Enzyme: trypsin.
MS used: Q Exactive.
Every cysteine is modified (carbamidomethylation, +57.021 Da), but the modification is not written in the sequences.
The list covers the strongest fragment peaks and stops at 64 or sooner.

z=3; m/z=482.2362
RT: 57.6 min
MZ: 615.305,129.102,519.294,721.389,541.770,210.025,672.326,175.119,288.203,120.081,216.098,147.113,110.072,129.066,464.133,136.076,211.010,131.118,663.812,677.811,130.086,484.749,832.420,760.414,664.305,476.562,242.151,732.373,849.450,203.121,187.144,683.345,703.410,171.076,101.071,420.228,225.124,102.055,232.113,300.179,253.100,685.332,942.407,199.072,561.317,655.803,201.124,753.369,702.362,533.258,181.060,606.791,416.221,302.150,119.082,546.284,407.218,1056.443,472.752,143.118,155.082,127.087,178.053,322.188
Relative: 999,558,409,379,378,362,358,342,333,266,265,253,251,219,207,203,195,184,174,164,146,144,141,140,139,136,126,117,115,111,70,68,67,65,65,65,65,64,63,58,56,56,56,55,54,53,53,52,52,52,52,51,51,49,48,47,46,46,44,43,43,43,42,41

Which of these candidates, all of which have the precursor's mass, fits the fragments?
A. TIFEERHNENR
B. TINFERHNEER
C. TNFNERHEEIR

Answer: C, TNFNERHEEIR. The number of matched b and y ions is 2 for A, 2 for B and 10 for C.

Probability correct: 0.99
Ion assignments: 102.055 imm. E; 110.072 imm. H; 120.081 imm. F; 175.119 y1; 199.072 b2-NH3; 216.098 b2; 288.203 y2; 420.228 y6++; 476.562 prec-NH3+++; 484.749 y7++; 533.258 y8-NH3++; 541.770 y8++; 546.284 y4; 606.791 y9-NH3++; 615.305 y9++; 663.812 y10-NH3++; 672.326 y10++; 683.345 y5